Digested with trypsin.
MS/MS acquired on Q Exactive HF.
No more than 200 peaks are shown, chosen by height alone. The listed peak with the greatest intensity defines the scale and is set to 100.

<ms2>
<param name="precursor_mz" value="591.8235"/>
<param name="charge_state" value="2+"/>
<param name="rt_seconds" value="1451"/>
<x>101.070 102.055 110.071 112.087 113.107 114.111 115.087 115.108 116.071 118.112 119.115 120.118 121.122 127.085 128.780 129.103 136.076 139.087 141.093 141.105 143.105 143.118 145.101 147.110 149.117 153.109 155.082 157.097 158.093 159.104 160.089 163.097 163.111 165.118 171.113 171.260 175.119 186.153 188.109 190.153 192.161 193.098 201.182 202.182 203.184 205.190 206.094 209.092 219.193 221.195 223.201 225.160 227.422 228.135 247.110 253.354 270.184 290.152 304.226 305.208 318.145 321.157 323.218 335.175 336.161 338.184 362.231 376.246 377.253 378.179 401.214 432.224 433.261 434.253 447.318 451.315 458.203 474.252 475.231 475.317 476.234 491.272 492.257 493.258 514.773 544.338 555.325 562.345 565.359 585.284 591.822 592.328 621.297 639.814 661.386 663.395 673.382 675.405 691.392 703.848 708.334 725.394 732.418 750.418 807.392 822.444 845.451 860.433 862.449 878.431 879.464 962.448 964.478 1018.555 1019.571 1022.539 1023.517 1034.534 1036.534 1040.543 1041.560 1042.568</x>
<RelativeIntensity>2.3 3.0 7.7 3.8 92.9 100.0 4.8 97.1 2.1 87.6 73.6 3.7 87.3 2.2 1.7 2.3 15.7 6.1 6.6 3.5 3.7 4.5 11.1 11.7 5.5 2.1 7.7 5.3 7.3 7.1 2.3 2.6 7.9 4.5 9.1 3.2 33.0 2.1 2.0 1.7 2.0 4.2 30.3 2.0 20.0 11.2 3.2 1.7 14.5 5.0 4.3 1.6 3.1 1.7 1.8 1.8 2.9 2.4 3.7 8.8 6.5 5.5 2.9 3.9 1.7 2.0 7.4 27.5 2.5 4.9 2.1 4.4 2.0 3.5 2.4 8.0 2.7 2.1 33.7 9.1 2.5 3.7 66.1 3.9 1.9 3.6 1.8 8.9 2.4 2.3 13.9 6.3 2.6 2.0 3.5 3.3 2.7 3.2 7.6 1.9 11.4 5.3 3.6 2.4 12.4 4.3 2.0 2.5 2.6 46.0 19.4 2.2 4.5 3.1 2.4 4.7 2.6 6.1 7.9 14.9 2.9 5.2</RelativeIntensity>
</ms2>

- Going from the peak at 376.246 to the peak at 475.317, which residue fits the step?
  Between the peaks lies a gap of 99.071, matching valine (V), for which the residue mass is 99.068.

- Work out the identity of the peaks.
  102.055 E immonium, 112.087 R-NH3 immonium, 113.107 tag reporter, 114.111 tag reporter, 115.108 tag reporter, 118.112 tag reporter, 119.115 tag reporter, 120.118 tag reporter, 121.122 tag reporter, 136.076 Y immonium, 158.093 y(1)-NH3, 175.119 y(1), 318.145 internal PGY, 321.157 y(2)-NH3, 338.184 y(2), 376.246 b(1), 377.253 b(1) isotope, 378.179 y(3)-NH3, 447.318 a(2), 475.231 y(4)-NH3, 475.317 b(2), 476.234 y(4)-NH3 isotope, 492.257 y(4), 493.258 y(4) isotope, 544.338 b(3)-H2O, 562.345 b(3), 591.822 precursor^2+, 592.328 precursor^2+ isotope, 621.297 y(5), 663.395 a(4), 673.382 b(4)-H2O, 691.392 b(4), 708.334 y(6), 807.392 y(7), 845.451 b(6)

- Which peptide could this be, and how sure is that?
  (+304.21)-AVSEPGYR
Match probability: 99%

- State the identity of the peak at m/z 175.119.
  m/z 175.119 represents y(1), namely the last residue (R), charge 1+.

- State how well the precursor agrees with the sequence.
  The m/z calculates to 591.8246, so the error is -1.9 ppm.

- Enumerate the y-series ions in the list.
  y1, y2, y4, y5, y6 and y7.

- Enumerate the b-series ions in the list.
  b1, b2, b3, b4 and b6.